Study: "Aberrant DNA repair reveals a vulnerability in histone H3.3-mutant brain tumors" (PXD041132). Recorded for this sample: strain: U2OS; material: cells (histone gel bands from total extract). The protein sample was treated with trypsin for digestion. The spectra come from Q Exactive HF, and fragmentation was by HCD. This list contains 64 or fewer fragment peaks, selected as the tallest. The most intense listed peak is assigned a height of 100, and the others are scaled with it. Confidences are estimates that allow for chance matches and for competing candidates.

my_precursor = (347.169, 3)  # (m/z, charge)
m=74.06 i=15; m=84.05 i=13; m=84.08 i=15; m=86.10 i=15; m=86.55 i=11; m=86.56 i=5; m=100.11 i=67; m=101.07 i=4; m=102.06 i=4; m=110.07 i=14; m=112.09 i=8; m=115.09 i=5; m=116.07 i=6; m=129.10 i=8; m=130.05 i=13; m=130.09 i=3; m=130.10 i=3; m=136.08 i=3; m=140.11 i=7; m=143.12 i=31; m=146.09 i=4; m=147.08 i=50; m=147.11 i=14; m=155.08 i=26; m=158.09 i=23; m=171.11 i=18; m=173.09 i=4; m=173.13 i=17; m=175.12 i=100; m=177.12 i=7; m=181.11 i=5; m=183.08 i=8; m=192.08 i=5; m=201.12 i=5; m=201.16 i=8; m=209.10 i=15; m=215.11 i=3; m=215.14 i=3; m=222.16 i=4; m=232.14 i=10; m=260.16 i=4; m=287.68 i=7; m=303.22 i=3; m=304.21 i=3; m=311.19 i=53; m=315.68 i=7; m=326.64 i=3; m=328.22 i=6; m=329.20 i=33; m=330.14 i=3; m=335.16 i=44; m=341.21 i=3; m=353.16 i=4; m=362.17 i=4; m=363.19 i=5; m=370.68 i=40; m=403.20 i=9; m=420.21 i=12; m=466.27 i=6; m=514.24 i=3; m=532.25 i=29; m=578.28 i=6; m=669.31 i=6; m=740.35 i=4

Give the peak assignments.
175.12	y1 +R
403.20	y3 +NN
532.25	y4 +E
669.31	y5 +H
335.16	y5 2+
740.35	y6 +A
370.68	y6 2+
420.21	y7 2+ +V
158.09	y1-NH3
514.24	y4-H2O
326.64	y5-NH3 2+
362.17	y6-NH3 2+
183.08	b2-H2O
102.06	a1
173.09	a2
84.05	imm. E-H2O
110.07	imm. H
112.09	imm. R-NH3

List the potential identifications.
EAVAHENNR, probability 99%